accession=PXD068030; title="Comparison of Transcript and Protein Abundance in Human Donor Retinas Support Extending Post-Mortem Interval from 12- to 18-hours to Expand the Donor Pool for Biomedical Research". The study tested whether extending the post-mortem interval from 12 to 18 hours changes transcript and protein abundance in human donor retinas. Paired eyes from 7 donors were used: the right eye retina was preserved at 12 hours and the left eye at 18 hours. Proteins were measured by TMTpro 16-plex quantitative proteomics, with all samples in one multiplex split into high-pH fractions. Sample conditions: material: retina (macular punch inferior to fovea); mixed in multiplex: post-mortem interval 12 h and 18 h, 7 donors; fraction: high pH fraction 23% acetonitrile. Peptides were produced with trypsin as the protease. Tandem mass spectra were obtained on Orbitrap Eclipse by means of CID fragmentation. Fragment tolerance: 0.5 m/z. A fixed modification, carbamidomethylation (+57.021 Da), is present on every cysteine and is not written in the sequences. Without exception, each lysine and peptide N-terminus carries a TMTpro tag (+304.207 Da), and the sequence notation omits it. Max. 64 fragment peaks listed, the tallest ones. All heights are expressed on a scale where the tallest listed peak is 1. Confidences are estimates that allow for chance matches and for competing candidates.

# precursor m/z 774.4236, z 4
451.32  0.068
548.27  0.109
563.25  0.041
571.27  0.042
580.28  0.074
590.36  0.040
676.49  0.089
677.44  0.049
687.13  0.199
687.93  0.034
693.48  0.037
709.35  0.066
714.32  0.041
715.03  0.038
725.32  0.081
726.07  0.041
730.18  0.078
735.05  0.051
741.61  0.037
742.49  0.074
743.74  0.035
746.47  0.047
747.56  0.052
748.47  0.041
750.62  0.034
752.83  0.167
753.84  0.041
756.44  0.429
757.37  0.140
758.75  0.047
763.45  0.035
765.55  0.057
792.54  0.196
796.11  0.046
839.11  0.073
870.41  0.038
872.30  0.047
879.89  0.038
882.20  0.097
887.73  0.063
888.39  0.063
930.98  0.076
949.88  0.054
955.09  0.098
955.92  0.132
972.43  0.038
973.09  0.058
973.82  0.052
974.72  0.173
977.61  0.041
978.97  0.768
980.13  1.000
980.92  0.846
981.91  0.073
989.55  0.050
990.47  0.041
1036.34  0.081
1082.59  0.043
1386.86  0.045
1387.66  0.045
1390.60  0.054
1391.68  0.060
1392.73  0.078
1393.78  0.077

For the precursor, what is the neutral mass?
3093.665 Da, found by subtracting 1.00728 from the m/z and multiplying the difference by 4.

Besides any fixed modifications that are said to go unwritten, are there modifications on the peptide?
No, none to report.

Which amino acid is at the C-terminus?
K, that is, lysine.

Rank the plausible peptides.
EETQEDKDCPIKEEK
Estimated probability: 99%

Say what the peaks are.
756.44 y7++, 687.13 y9+++, 792.54 b8++ or b4, 676.49 y6++, 1036.34 b6, 580.28 y2, 451.32 y1, 709.35 y3, 735.05 b7++, 563.25 b2, 977.61 b11++

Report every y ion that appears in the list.
y1, y2, y3, y6, y7 and y9.

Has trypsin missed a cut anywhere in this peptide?
Missed after K7 and K12; count 2.

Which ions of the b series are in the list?
b2, b6, b7 and b11.

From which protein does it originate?
Tyrosine-protein phosphatase non-receptor type 1 (PTPN1, P18031), residues 336 to 350.